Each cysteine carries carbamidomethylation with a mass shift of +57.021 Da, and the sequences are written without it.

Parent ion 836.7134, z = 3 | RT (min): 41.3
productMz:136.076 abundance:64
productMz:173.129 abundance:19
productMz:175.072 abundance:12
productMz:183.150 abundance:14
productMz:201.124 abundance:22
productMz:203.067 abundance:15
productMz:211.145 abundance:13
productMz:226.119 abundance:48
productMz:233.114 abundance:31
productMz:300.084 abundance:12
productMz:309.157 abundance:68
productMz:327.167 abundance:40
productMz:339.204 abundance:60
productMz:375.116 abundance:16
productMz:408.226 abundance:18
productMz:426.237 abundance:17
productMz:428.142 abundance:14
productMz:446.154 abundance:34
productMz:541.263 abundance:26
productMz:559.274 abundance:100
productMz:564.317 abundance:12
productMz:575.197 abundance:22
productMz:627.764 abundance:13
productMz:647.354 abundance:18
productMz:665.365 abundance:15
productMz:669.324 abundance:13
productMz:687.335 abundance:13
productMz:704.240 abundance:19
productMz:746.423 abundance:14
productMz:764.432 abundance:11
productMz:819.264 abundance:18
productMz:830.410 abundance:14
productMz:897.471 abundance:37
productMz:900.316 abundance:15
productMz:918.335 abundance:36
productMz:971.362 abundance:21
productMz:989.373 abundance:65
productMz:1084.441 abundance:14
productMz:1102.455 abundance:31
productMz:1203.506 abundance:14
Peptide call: DSDGAEEDVALTSYGTPIQPQTVD
Posterior probability: 0.99
Matched intensity: 90% | Bond coverage: 14 of 23 | Source protein: G-protein coupled receptor family C group 5 member D (GPRC5D, Q9NZD1) | Neutral mass: 2507.118 Da
Annotated peaks: [(559.274, "y5"), (309.157, "internal-PQT-H2O"), (989.373, "b10"), (136.076, "imm Y"), (339.204, "internal-PIQ"), (226.119, "internal-QP"), (327.167, "internal-PQT"), (897.471, "y8"), (918.335, "b9"), (446.154, "b5"), (233.114, "y2"), (1102.455, "b11"), (541.263, "y5-H2O"), (201.124, "internal-TV"), (575.197, "b6"), (971.362, "b10-H2O"), (173.129, "internal-TV-CO"), (704.240, "b7"), (819.264, "b8"), (426.237, "internal-PQTV"), (375.116, "b4"), (203.067, "b2"), (665.365, "internal-PIQPQT"), (428.142, "b5-H2O"), (183.150, "internal-PI-CO"), (1203.506, "b12"), (1084.441, "b11-H2O"), (211.145, "internal-PI"), (669.324, "y6-H2O"), (687.335, "y6"), (300.084, "b3-H2O"), (175.072, "a2"), (564.317, "internal-PIQPQ")]

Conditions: Origin (species): Homo sapiens. Fragmented using HCD.